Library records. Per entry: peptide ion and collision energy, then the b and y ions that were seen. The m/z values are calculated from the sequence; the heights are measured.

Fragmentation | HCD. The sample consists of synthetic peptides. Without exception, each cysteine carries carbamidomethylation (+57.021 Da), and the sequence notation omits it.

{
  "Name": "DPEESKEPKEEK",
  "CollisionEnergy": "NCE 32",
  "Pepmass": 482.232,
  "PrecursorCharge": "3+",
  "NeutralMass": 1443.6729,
  "peakList": {"147.113": [32, "y1"], "213.087": [29, "b2"], "276.155": [32, "y2"], "315.676": [100, "y5(2+)"], "342.130": [21, "b3"], "405.198": [14, "y3"], "487.761": [39, "y8(2+)"], "533.293": [21, "y4"], "552.283": [39, "y9(2+)"], "585.270": [29, "b10(2+)"], "616.804": [93, "y10(2+)"], "630.346": [64, "y5"], "649.791": [14, "b11(2+)"], "665.330": [61, "y11(2+)"], "759.388": [21, "y6"], "815.342": [14, "b7"]}
}

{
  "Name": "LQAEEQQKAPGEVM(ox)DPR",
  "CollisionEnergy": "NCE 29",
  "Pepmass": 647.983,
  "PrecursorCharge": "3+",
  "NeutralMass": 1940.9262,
  "peakList": {"175.119": [4, "y1"], "242.150": [30, "b2"], "272.172": [100, "y2"], "313.187": [6, "b3"], "442.230": [2, "b4"], "458.713": [6, "y8(2+)"], "534.234": [3, "y4"], "571.272": [2, "b5"], "633.302": [3, "y5"], "699.331": [2, "b6"], "750.859": [4, "y13(2+)"], "762.345": [2, "y6"], "815.380": [4, "y14(2+)"], "827.389": [4, "b7"], "850.899": [29, "y15(2+)"], "914.928": [2, "y16(2+)"], "916.419": [31, "y8"], "987.456": [9, "y9"], "1026.521": [6, "b9"], "1115.551": [2, "y10"]}
}

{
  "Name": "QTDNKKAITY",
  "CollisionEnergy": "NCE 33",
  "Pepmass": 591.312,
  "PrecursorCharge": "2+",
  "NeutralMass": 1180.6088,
  "peakList": {"182.081": [44, "y1"], "230.114": [8, "b2"], "283.129": [100, "y2"], "396.213": [3, "y3"], "419.245": [10, "y7(2+)"], "450.251": [2, "b8(2+)"], "459.183": [2, "b4"], "476.759": [4, "y8(2+)"], "500.775": [10, "b9(2+)"], "527.282": [11, "y9(2+)"], "587.278": [3, "b5"], "595.345": [12, "y5"], "715.373": [3, "b6"], "723.440": [7, "y6"], "786.410": [6, "b7"], "837.483": [7, "y7"], "899.495": [13, "b8"], "952.510": [13, "y8"], "1000.542": [2, "b9"], "1053.557": [4, "y9"]}
}

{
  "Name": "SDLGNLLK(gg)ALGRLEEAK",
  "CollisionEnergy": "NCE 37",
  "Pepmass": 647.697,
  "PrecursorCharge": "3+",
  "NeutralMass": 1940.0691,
  "peakList": {"147.113": [27, "y1"], "203.066": [59, "b2"], "218.150": [55, "y2"], "316.150": [12, "b3"], "347.193": [12, "y3"], "373.172": [7, "b4"], "401.725": [4, "y7(2+)"], "458.267": [4, "y8(2+)"], "476.235": [8, "y4"], "487.215": [4, "b5"], "493.785": [18, "y9(2+)"], "589.319": [8, "y5"], "600.299": [8, "b6"], "614.854": [52, "y10(2+)"], "671.396": [75, "y11(2+)"], "676.886": [4, "b12(2+)"], "727.938": [39, "y12(2+)"], "745.420": [6, "y6"], "784.960": [30, "y13(2+)"], "802.442": [52, "y7"], "813.470": [100, "y14(2+)"], "870.012": [20, "y15(2+)"], "915.526": [41, "y8"], "927.526": [2, "y16(2+)"], "986.563": [88, "y9"], "1228.701": [50, "y10"], "1341.785": [17, "y11"], "1352.765": [3, "b12"], "1454.869": [3, "y12"]}
}

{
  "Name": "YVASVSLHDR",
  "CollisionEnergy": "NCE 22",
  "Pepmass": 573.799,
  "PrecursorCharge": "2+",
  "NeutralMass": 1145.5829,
  "peakList": {"175.119": [7, "y1"], "263.139": [62, "b2"], "290.146": [6, "y2"], "334.176": [18, "b3"], "407.214": [7, "y7(2+)"], "421.208": [9, "b4"], "427.205": [12, "y3"], "442.733": [73, "y8(2+)"], "492.267": [18, "y9(2+)"], "520.277": [5, "b5"], "540.289": [9, "y4"], "607.309": [1, "b6"], "627.321": [51, "y5"], "726.389": [17, "y6"], "813.421": [31, "y7"], "857.452": [3, "b8"], "884.458": [100, "y8"], "972.479": [5, "b9"], "983.527": [3, "y9"]}
}

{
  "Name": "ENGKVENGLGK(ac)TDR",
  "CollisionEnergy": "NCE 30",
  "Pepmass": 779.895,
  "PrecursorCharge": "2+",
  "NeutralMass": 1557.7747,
  "peakList": {"175.119": [30, "y1"], "244.093": [4, "b2"], "290.146": [6, "y2"], "301.114": [3, "b3"], "391.194": [19, "y3"], "429.209": [10, "b4"], "528.278": [29, "b5"], "561.299": [5, "y4"], "618.321": [36, "y5"], "629.841": [12, "y11(2+)"], "657.320": [12, "b6"], "658.352": [22, "y12(2+)"], "715.373": [9, "y13(2+)"], "731.405": [14, "y6"], "788.426": [43, "y7"], "902.469": [53, "y8"], "1031.512": [100, "y9"], "1130.580": [82, "y10"]}
}

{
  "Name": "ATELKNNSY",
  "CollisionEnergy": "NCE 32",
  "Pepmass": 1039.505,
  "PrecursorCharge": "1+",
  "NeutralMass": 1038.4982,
  "peakList": {"173.092": [19, "b2"], "302.135": [100, "b3"], "415.219": [43, "b4"], "497.199": [7, "y4"], "543.314": [14, "b5"], "625.294": [67, "y5"], "657.357": [52, "b6"], "738.378": [31, "y6"], "771.400": [26, "b7"], "858.432": [16, "b8"], "867.421": [8, "y7"]}
}

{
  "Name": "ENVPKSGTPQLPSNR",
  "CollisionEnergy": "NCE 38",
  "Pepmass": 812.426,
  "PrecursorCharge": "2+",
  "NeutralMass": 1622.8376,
  "peakList": {"175.119": [13, "y1"], "244.093": [92, "b2"], "289.162": [5, "y2"], "343.161": [7, "b3"], "376.194": [4, "y3"], "406.225": [4, "y7(2+)"], "473.247": [54, "y4"], "586.331": [13, "y5"], "592.823": [15, "y11(2+)"], "641.349": [28, "y12(2+)"], "655.341": [2, "b6"], "690.883": [1, "y13(2+)"], "714.389": [4, "y6"], "811.442": [100, "y7"], "912.490": [11, "y8"], "969.511": [39, "y9"], "1038.521": [12, "b10"], "1056.543": [90, "y10"], "1184.638": [19, "y11"], "1281.691": [82, "y12"], "1380.759": [2, "y13"]}
}

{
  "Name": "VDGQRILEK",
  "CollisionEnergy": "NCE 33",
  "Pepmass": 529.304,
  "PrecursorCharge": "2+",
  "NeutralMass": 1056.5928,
  "peakList": {"147.113": [100, "y1"], "215.103": [26, "b2"], "276.155": [28, "y2"], "335.188": [5, "b6(2+)"], "389.239": [14, "y3"], "422.256": [93, "y7(2+)"], "479.769": [49, "y8(2+)"], "556.284": [26, "b5"], "658.425": [12, "y5"], "669.368": [26, "b6"], "782.452": [49, "b7"], "786.483": [7, "y6"], "843.505": [72, "y7"], "911.495": [70, "b8"], "958.532": [81, "y8"]}
}

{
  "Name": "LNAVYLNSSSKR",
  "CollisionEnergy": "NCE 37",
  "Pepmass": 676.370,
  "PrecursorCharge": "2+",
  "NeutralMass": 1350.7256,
  "peakList": {"175.119": [23, "y1"], "228.134": [73, "b2"], "299.171": [71, "b3"], "477.278": [7, "y4"], "564.310": [12, "y5"], "678.353": [42, "y6"], "791.437": [50, "y7"], "954.500": [100, "y8"], "1053.569": [26, "y9"], "1124.606": [25, "y10"]}
}